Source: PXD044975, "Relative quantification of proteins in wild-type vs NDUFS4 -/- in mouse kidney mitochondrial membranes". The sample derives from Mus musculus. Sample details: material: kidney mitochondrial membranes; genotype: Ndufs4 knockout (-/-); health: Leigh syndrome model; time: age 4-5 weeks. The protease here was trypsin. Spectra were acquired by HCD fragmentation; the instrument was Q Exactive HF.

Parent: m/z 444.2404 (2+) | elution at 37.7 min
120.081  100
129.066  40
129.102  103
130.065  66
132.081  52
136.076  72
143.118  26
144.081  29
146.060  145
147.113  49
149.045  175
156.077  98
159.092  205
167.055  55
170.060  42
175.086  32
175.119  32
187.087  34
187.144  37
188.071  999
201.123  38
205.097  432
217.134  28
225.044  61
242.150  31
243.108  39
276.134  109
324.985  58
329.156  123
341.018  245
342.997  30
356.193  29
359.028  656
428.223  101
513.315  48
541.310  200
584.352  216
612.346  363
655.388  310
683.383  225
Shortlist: {"RGDVLAAW": 0.99}
PTMs: none
Molecular formula: C40H62N12O11
Theoretical neutral mass: 886.4661 Da
Mass error: +0.2 ppm
Bond coverage: 5 of 7
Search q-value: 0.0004
Source protein: Glycerol-3-phosphate dehydrogenase, mitochondrial (Gpd2, Q64521)
Species: Mus musculus
Order not fixed by the main ion series: R1-D3
What each peak is:
205.097 y1 +W
276.134 y2 +A
329.156 b3 +RGD
428.223 b4 +V
541.310 b5 +L
612.346 b6 +A
683.383 b7 +A
187.087 y1-18
513.315 a5
584.352 a6
655.388 a7
159.092 W immonium